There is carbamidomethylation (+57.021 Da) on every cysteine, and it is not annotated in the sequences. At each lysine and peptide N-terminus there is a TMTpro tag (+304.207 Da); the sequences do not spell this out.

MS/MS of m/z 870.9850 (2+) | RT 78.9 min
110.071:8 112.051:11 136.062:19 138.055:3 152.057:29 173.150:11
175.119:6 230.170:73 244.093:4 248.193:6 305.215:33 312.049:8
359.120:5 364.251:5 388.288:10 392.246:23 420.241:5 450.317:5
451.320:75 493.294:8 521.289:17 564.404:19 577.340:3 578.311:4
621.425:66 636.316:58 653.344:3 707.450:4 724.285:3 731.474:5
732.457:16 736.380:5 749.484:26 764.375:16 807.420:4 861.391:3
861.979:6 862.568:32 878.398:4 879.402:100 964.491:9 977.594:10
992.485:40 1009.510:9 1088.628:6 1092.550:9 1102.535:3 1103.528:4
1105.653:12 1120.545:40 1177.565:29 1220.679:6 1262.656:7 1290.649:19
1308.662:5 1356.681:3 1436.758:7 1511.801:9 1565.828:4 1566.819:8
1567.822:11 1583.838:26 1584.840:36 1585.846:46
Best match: SEDQDLQGLK (99%)
Elemental formula: C62[13C]14H127N15[15N]4O26
Precursor mass error: +0.2 ppm
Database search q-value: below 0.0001
Protein match: Methyl-CpG-binding protein 2 (MECP2, P51608)
Position in protein: 13-22
Order not fixed by the main ion series: none
Assigned peaks:
b5+ 879.40
y1+ 451.32
y3+ 621.43
b3+ 636.32
b6+ 992.49
b7+ 1120.55
tag ion 305.22
y5+ 862.57
b8+ 1177.57
y4+ 749.48
b1+ 392.25
y2+ 564.40
b9+ 1290.65
b2+ 521.29
y4-NH3+ 732.46
b4+ 764.38
y7+ 1105.65
y6+ 977.59
a7+ 1092.55
a6+ 964.49
a2+ 493.29
a9+ 1262.66
y7-NH3+ 1088.63
prec-H2O++ 861.98
y8+ 1220.68
a1+ 364.25
y4-H2O+ 731.47
a4+ 736.38
int. DQD 359.12
int. DQ 244.09
b5-H2O+ 861.39
b7-H2O+ 1102.54

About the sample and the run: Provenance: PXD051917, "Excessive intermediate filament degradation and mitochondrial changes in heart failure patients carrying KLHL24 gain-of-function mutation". Sample from Homo sapiens. The digest was prepared with trypsin. Fragmentation was carried out by HCD, with Orbitrap Exploris 480 as the instrument.